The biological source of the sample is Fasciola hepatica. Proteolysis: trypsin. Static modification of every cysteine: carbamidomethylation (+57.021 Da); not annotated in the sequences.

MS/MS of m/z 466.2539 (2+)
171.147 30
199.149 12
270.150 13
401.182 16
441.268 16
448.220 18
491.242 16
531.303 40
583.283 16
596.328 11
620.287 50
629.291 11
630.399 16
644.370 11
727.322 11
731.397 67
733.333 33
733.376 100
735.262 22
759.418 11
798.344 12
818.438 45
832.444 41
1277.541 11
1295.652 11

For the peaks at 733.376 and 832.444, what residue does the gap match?
Gap of 99.068 observed, consistent with residue mass 99.068 for valine (V).

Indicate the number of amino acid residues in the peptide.
The peptide is 8 residues long.

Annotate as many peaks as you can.
491.24: y4, 620.29: y5, 733.38: y6, 832.44: y7, 199.15: b2, 441.27: b4, 171.15: a2

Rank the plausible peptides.
1. VVLENMAR, 0.99